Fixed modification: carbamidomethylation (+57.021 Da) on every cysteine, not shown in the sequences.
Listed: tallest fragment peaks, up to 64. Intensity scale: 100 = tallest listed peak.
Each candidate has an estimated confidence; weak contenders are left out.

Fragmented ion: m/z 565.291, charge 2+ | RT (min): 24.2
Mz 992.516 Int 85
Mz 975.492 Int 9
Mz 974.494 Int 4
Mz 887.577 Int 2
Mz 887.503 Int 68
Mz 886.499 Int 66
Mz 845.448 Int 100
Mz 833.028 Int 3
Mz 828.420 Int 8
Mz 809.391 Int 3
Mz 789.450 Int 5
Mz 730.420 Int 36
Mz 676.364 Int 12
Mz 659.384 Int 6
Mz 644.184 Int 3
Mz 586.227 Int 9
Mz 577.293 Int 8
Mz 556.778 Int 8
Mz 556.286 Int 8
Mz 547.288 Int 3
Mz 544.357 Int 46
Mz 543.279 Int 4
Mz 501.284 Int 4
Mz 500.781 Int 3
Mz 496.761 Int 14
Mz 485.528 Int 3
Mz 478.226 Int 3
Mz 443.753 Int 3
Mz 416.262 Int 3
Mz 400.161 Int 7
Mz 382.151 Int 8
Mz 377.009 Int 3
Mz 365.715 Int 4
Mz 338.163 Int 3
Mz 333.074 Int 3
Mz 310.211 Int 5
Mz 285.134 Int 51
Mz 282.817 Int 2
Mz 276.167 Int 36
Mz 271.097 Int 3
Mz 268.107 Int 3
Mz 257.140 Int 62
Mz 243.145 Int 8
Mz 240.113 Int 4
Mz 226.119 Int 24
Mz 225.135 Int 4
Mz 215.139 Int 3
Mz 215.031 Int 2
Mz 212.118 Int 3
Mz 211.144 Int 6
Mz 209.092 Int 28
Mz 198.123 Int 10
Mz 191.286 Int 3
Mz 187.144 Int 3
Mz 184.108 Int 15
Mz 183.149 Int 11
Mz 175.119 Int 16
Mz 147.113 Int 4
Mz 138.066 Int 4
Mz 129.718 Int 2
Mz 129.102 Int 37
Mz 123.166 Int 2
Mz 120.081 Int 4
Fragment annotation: 175.12 (y1 +R) | 416.26 (y3 +IQ) | 544.36 (y4 +K) | 659.38 (y5 +D) | 730.42 (y6 +A) | 365.72 (y6(2+)) | 845.45 (y7 +D) | 992.52 (y8 +F) | 496.76 (y8(2+)) | 285.13 (b2 +HF) | 400.16 (b3 +D) | 586.23 (b5 +AD) | 828.42 (y7-NH3) | 975.49 (y8-NH3) | 382.15 (b3-H2O) | 809.39 (b7-H2O) | 257.14 (a2) | 556.29 (parent-H2O(2+)) | 556.78 (parent-NH3(2+)) | 120.08 (immonium F)
Proposed sequence: HFDADKIQR (confidence 99%)
Theoretical neutral mass: 1128.5676 Da
Matched intensity: 53%
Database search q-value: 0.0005
Measured neutral mass: 1128.567 Da
Order not shown by the fragments: I7-Q8

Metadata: The digest was prepared with trypsin. MS used: Orbitrap Fusion.